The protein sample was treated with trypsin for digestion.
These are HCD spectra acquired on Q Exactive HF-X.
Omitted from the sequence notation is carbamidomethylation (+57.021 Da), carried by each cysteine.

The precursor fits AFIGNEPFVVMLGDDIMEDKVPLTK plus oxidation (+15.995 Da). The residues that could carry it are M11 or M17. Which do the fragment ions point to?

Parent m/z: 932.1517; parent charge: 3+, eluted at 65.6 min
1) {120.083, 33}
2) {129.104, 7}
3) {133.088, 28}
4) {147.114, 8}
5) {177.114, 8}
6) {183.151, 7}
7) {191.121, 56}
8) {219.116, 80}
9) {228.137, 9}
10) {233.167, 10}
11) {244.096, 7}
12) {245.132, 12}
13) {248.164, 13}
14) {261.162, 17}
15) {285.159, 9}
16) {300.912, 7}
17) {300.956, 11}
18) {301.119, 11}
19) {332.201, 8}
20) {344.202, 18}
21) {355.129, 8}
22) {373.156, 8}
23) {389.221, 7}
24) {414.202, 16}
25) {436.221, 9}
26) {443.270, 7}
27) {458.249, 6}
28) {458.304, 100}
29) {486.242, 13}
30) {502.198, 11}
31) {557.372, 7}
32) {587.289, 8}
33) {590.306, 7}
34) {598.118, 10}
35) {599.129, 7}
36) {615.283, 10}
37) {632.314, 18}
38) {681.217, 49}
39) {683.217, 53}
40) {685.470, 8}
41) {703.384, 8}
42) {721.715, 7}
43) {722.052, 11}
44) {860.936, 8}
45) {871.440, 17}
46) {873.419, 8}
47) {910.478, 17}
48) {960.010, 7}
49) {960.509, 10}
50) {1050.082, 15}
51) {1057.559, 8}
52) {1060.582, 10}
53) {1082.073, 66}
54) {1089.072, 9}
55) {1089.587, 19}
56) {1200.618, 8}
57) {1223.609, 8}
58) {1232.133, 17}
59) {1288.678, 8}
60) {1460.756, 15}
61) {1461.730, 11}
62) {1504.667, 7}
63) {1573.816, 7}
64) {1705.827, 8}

Evidence: y9+ at 1060.582, y13+ at 1460.756 and y14+ at 1573.816. Fits M11. Does not fit M17. It sits on M11: AFIGNEPFVVM(+15.99)LGDDIMEDKVPLTK.

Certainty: 99%
Peak identities: 458.30 = y4+, 219.12 = b2+, 1082.07 = y19++, 191.12 = a2+, 120.08 = imm(F), 632.31 = b6+, 344.20 = internal-PFV, 1232.13 = y22++, 910.48 = y16++, 261.16 = internal-FI, 414.20 = internal-IGNE, 1460.76 = y13+, 486.24 = b5-NH3+, 248.16 = y2+, 245.13 = internal-PF, 301.12 = internal-GNE, 1060.58 = y9+, 615.28 = b6-NH3+, 233.17 = internal-FI-CO, 960.51 = y17++ 13C, 285.16 = internal-IGN, 860.94 = y15++, 1288.68 = y11+, 1057.56 = b10-NH3+, 685.47 = y6+, 1223.61 = y22-NH3++, 147.11 = y1+, 332.20 = b3+, 389.22 = b4+, 244.10 = internal-NE, 557.37 = y5+, 129.10 = y1-H2O+, 443.27 = internal-PFVV, 590.31 = internal-PFVVM(+15.99), 960.01 = y17++, 1573.82 = y14+